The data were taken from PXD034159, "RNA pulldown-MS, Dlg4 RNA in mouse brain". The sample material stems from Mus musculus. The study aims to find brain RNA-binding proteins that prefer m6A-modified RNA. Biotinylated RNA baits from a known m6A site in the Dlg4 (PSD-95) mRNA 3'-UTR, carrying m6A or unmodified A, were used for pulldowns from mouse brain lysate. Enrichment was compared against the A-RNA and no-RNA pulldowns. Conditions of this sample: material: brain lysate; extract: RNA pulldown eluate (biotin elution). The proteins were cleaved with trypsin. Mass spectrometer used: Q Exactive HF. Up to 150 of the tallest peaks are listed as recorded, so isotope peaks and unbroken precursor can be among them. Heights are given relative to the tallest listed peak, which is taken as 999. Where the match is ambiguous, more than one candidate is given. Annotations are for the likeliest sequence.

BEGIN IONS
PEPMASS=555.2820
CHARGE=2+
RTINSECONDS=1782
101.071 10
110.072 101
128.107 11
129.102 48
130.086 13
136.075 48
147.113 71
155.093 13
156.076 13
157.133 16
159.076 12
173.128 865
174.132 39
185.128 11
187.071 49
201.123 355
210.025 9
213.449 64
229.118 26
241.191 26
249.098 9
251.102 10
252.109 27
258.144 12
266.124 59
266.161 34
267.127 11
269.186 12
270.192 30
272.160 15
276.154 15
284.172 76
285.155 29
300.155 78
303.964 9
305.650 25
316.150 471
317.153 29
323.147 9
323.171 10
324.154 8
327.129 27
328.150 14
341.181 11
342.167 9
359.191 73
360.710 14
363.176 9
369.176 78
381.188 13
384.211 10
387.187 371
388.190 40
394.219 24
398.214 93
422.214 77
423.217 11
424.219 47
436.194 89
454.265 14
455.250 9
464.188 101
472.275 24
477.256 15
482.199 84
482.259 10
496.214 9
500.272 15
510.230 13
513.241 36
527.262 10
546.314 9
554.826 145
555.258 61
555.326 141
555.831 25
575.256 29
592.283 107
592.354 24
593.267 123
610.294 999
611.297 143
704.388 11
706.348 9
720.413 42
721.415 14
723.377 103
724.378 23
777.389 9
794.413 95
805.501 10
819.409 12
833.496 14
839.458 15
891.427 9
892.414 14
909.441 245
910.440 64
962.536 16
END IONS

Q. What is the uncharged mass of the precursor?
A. That works out to 1108.549 Da: (m/z − 1.00728) × 2.

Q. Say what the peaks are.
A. {"147.11": "y(1) +K", "284.17": "y(2) +H", "398.21": "y(3) +N", "513.24": "y(4) +D", "610.29": "y(5) +P", "305.65": "y(5)++", "723.38": "y(6) +I", "794.41": "y(7) +A", "909.44": "y(8) +D", "201.12": "b(2) +SL", "316.15": "b(3) +D", "387.19": "b(4) +A", "500.27": "b(5) +I", "129.10": "y(1)-H2O", "130.09": "y(1)-NH3", "266.16": "y(2)-H2O", "381.19": "y(3)-NH3", "496.21": "y(4)-NH3", "592.28": "y(5)-H2O", "593.27": "y(5)-NH3", "706.35": "y(6)-NH3", "777.39": "y(7)-NH3", "891.43": "y(8)-H2O", "892.41": "y(8)-NH3", "369.18": "b(4)-H2O", "482.26": "b(5)-H2O", "173.13": "a(2)", "359.19": "a(4)", "472.28": "a(5)", "157.13": "int. AI-CO", "159.08": "int. DA-CO", "185.13": "int. AI", "187.07": "int. DA", "229.12": "int. LD", "252.11": "int. NH", "300.16": "int. LDA", "327.13": "int. PDN", "464.19": "int. PDNH", "110.07": "imm. H", "174.13": "a(2) isotope", "317.15": "b(3) isotope", "388.19": "b(4) isotope", "611.30": "y(5) isotope", "724.38": "y(6) isotope", "910.44": "y(8) isotope"}

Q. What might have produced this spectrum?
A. SLDAIPDNHK
P(correct): 0.99
Likely also present: RLPPQQIEK, charge 2, m/z 554.83; its peaks: b(2) 270.19, y(2) 276.15, b(5) 592.35, b(6) 720.41, b(7) 833.50, y(7) 839.46, b(8) 962.54